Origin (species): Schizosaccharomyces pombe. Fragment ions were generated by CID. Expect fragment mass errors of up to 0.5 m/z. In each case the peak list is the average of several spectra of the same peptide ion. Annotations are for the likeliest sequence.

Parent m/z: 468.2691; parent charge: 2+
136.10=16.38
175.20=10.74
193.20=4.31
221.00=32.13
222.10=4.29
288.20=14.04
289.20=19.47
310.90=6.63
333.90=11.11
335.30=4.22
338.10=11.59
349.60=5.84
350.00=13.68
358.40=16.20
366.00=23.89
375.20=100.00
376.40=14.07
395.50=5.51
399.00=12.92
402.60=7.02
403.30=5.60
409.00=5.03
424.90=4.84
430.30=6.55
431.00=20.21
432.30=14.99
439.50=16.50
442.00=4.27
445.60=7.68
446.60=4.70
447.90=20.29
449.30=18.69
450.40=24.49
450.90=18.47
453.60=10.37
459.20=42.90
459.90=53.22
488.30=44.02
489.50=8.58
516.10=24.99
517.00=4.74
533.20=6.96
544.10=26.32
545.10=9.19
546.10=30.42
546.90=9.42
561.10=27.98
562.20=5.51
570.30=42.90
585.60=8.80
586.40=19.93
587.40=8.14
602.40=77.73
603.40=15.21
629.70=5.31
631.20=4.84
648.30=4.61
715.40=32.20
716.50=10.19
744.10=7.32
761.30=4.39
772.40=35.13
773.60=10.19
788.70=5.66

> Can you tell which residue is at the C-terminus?
Arginine [R].

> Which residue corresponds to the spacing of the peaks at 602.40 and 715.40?
The peaks are 113.00 apart, matching leucine or isoleucine (L/I) with residue mass 113.08.

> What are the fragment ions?
375.20  y3+
602.40  y5+
488.30  y4+
459.20  precursor-H2O++
772.40  y7+
715.40  y6+
221.00  b2+
358.40  y6++
603.40  y5+ isotope
376.40  y3+ isotope
288.20  y2+
175.20  y1+
716.50  y6+ isotope
773.60  y7+ isotope
430.30  b4-H2O+
631.20  b6-NH3+
648.30  b6+
761.30  b7+

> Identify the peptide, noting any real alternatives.
- YGLNLSLR (0.99)

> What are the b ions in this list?
b2, b6 and b7.

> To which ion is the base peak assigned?
At m/z 375.20 the ion is y3+, which denotes the last 3 residues (SLR), charge 1+.